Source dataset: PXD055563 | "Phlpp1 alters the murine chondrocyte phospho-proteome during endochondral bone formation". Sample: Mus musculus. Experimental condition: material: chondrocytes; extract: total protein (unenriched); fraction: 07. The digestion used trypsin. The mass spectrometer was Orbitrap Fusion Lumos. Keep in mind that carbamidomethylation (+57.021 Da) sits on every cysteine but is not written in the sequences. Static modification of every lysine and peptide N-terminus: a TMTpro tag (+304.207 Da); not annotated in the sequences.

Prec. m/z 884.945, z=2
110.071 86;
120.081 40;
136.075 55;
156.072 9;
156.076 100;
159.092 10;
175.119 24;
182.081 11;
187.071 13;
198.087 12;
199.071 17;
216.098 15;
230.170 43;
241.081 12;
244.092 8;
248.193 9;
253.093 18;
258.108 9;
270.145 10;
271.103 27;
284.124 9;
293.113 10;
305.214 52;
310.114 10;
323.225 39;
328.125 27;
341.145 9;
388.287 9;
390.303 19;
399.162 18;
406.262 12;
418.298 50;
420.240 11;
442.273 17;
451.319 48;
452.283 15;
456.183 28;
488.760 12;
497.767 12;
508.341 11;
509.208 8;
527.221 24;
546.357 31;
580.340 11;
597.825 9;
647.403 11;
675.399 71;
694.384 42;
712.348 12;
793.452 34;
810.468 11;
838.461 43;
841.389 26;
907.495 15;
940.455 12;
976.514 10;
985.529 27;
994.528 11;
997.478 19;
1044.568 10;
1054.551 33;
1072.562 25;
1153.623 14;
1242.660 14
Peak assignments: Imm-H 110.071, Imm-F 120.081, Imm-Y 136.075, y1 156.076, internal AGD 244.092, y2-H2O 253.093, internal QE 258.108, y2 271.103, internal EY 293.113, whole tag 305.214, y3-H2O 310.114, y3 328.125, a1 390.303, y4 399.162, b1 418.298, y5 456.183, y6-H2O 509.208, y6 527.221, b2 546.357, a3 647.403, b3 675.399, a4 810.468, b4 838.461, b5 985.529, a6 1044.568, b6-H2O 1054.551, b6 1072.562, b7-H2O 1153.623, b8 1242.660
Rank 1: LQEYFSVAAGAGDH (99%)
Monoisotopic mass: 1767.8753 Da
Share of listed intensity explained: 60%
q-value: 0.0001
Protein: Inosine triphosphate pyrophosphatase (Itpa, Q9D892)
Residues: 185-198
Order taken from the database: V7-A8